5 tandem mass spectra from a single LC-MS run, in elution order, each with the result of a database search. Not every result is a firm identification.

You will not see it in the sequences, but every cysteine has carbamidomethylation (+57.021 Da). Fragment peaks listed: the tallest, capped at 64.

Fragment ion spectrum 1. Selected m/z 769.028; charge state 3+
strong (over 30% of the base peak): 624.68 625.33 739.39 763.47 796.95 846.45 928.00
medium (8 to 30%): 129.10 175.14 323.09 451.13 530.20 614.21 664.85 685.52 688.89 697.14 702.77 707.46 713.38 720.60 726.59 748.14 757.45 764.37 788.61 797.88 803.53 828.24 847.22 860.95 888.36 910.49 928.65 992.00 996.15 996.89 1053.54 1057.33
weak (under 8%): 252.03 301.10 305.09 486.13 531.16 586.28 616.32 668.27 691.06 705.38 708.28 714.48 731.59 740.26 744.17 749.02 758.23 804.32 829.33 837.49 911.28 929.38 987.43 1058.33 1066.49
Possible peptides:
1. KANHYVN[+0.9840]GGDFGNREDQINR (prob. 0.98)
Formula: C96H145N33O34
Bond coverage: 11 of 19
Order not fixed by the main ion series: G8-D10, F11-E15, Q17-N19
Fragment matches:
m/z 175.14: y1
m/z 530.20: y4
m/z 323.09: y5++
m/z 624.68: y10++
m/z 739.39: y13++
m/z 796.95: y14++
m/z 846.45: y15++
m/z 928.00: y16++
m/z 996.89: y17++
m/z 664.85: y17+++
m/z 1053.54: y18++
m/z 726.59: y19+++
m/z 451.13: b4
m/z 614.21: b5
m/z 713.38: b6
m/z 828.24: b7
m/z 1057.33: b10
m/z 888.36: b16++
m/z 837.49: y15-H2O++
m/z 987.43: y17-H2O++
m/z 531.16: y4 iso1
m/z 829.33: b7 iso1
m/z 1058.33: b10 iso1

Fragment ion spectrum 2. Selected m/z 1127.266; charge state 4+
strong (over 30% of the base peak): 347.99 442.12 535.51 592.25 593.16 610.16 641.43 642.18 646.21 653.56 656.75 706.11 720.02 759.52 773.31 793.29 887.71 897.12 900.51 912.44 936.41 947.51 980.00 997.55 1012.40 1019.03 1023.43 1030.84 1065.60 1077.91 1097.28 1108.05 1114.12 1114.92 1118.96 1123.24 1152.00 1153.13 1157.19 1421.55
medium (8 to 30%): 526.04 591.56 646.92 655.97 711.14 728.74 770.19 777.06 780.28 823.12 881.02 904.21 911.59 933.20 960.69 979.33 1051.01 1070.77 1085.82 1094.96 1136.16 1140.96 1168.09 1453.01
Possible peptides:
1. SPQEPQHHQLQQQQQQQQQHNQQQQQQNTYYDFNSK selected as M+1 (prob. 0.85)
2. another sequence or form (prob. 0.15)
Formula: C188H278N64O67
Bond coverage: 13 of 35
Order not fixed by the main ion series: S1-E4, P5-Q9, H20-N21, N28-T29, D32-F33, N34-K36
Fragment matches:
m/z 347.99: y3
m/z 610.16: y5
m/z 773.31: y6
m/z 936.41: y7
m/z 960.69: y15++
m/z 1085.82: y17++
m/z 1023.43: y24+++
m/z 442.12: b4
m/z 535.51: b9++
m/z 591.56: b10++
m/z 655.97: b11++
m/z 720.02: b12++
m/z 1168.09: b19++
m/z 1421.55: b23++
m/z 1118.96: b27+++
m/z 1140.96: y18-H2O++
m/z 1094.96: b18-H2O++

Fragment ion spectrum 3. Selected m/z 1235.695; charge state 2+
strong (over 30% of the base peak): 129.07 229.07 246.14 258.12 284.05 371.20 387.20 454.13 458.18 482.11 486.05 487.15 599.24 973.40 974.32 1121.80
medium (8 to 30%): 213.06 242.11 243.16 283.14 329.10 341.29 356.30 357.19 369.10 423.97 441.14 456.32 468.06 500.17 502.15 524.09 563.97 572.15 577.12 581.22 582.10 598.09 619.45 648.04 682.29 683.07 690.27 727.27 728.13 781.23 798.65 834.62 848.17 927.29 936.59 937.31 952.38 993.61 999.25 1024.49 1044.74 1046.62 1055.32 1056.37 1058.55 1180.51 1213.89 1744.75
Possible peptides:
1. VETGVLKPGTVVVFAPAN[+0.9840]ITTEVK (prob. 0.85)
2. another sequence or form (prob. 0.15)
Formula: C113H188N26O35
Bond coverage: 11 of 23
Order not fixed by the main ion series: V1-E2, T3-G4, P8-V12, V13-F14, P16-N18, T20-E22, V23-K24
Fragment matches:
m/z 246.14: y2
m/z 577.12: y5
m/z 690.27: y6
m/z 973.40: y9
m/z 1044.74: y10
m/z 936.59: y18++
m/z 1121.80: y22++
m/z 229.07: b2
m/z 387.20: b4
m/z 486.05: b5
m/z 599.24: b6
m/z 727.27: b7
m/z 1180.51: b12
m/z 129.07: y1-H2O
m/z 357.19: y3-H2O
m/z 369.10: b4-H2O
m/z 468.06: b5-H2O
m/z 581.22: b6-H2O
m/z 458.18: a5 or y4-H2O
m/z 487.15: b5 iso1
m/z 974.32: y9 iso1

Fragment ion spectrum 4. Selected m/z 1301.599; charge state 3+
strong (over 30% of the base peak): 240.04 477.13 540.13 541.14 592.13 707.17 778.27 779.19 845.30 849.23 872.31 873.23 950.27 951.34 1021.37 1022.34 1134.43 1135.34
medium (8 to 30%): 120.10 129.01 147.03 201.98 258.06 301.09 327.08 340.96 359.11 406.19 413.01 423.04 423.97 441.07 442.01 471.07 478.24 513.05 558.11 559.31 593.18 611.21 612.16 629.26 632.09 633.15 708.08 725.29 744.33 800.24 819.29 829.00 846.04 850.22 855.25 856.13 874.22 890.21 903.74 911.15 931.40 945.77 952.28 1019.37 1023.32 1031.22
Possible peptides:
1. EQSNVANFPGHTGPISAISFSEN[+0.9840]GYYLATAADDACVK (prob. 0.75)
2. EQSNVAN[+0.9840]FPGHTGPISAISFSENGYYLATAADDACVK (prob. 0.05)
3. another sequence or form (prob. 0.20)
Fragment matches (best match):
m/z 147.03: y1
m/z 406.19: y3
m/z 477.13: y4
m/z 592.13: y5
m/z 707.17: y6
m/z 778.27: y7
m/z 849.23: y8
m/z 950.27: y9
m/z 1021.37: y10
m/z 1134.43: y11
m/z 258.06: b2
m/z 558.11: b5
m/z 629.26: b6
m/z 890.21: b8
m/z 911.15: b18++
m/z 129.01: y1-H2O
m/z 327.08: b3-H2O
m/z 441.07: b4-H2O
m/z 442.01: b4-NH3
m/z 540.13: b5-H2O
m/z 612.16: b6-NH3
m/z 725.29: b7-H2O
m/z 872.31: b8-H2O
m/z 873.23: b8-NH3
m/z 120.10: imm. F
m/z 541.14: b5-H2O iso1
m/z 593.18: y5 iso1
m/z 779.19: y7 iso1
m/z 850.22: y8 iso1
m/z 874.22: b8-NH3 iso1
m/z 951.34: y9 iso1
m/z 1135.34: y11 iso1

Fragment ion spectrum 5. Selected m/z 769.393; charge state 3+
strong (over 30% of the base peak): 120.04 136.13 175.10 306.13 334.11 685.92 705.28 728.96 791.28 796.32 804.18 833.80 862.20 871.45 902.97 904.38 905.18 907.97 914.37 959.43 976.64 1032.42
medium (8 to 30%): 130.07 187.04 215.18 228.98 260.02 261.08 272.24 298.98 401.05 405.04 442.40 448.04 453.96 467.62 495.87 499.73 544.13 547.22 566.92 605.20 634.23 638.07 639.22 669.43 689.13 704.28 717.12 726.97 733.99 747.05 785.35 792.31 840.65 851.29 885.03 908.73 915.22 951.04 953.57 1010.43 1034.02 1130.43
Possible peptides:
1. IN[+0.9840]ALTAAAEAACMILSVDETIK (prob. 0.85)
2. another sequence or form (prob. 0.15)
Formula: C98H168N24O35S2
Bond coverage: 7 of 21
Order not fixed by the main ion series: I1-N2, A3-A11, C12-I14, D18-T20, I21-K22
Fragment matches:
m/z 260.02: y2
m/z 605.20: y5
m/z 704.28: y6
m/z 791.28: y7
m/z 904.38: y8
m/z 228.98: b2
m/z 499.73: b11++
m/z 851.29: b17++
m/z 130.07: y1-NH3
m/z 272.24: a3
m/z 792.31: y7 iso1

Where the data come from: The study's record names Drosophila melanogaster and Homo sapiens. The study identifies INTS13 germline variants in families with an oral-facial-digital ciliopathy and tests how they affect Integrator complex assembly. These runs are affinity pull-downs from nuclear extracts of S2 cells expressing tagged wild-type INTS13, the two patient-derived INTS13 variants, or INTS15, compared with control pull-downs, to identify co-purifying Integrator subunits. Recorded for this sample: strain: S2. Protease: trypsin. MS used: Orbitrap Fusion. Fragment tolerance: 0.5 m/z.